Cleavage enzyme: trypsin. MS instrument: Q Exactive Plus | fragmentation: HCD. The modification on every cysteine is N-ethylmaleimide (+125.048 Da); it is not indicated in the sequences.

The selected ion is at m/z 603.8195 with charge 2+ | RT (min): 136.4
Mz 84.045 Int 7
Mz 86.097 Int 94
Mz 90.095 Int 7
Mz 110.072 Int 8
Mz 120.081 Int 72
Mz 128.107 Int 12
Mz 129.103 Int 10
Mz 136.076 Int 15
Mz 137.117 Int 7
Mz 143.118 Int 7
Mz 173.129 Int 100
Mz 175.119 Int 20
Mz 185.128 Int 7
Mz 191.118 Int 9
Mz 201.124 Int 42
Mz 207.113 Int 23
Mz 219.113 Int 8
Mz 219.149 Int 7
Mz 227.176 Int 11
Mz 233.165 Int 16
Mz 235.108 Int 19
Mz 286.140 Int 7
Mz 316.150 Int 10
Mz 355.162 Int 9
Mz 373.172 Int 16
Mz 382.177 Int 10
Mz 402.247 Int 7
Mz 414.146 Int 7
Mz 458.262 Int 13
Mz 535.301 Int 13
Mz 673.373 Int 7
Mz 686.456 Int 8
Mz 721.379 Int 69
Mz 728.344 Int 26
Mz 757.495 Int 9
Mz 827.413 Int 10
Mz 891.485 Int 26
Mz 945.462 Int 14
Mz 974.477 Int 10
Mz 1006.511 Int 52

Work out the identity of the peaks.
175.12	y1 +R
535.30	y4 +NFV
721.38	y5 +W
891.49	y7 +GI
1006.51	y8 +D
201.12	b2 +SL
316.15	b3 +D
373.17	b4 +G
355.16	b4-H2O
173.13	a2
286.14	internal LDG
86.10	imm(L/I)
120.08	imm(F)

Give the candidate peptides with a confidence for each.
SLDGIWNFVR
How sure: 0.99

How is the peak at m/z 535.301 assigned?
m/z 535.301 is due to y4, that is, the last 4 residues (NFVR), charge 1+.

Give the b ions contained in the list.
b2, b3 and b4.

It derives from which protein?
Beta-glucuronidase (CG15117, Q6NL66), residues 61 to 70; the same sequence is also encoded elsewhere (other genes: 2).

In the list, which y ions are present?
y1, y4, y5, y7 and y8.